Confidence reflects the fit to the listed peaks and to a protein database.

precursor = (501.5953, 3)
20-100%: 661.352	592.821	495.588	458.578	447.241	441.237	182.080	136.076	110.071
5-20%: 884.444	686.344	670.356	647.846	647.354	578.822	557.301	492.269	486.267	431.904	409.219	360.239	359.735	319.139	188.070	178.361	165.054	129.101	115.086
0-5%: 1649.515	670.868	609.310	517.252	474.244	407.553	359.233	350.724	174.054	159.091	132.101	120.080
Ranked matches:
1. ERIASEASRLAHY 0.99
Molecular formula: C64H103N21O21; Calculated monoisotopic mass: 1501.7637 Da; Bond coverage: 7 of 12; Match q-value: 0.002; Neutral mass: 1501.764 Da; Residues the ladder does not order: I3-A4, A7-A11
Peak labels: 592.821 = b11++ | 661.352 = b12++ | 110.071 = imm H | 458.578 = y12+++ | 495.588 = precursor-H2O+++ | 182.080 = y1 | 136.076 = imm Y | 409.219 = y7++ | 686.344 = b6 | 557.301 = b5 | 319.139 = y2 | 609.310 = y11++ | 517.252 = y9++

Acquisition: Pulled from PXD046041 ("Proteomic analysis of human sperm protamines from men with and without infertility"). In terms of species, the sample is from Homo sapiens. Sample details: material: sperm; extract: acid-extracted protamines, gel bands of protamine 1 and 2. Protein digestion was performed with chymotrypsin. Data acquired on Orbitrap Fusion Lumos.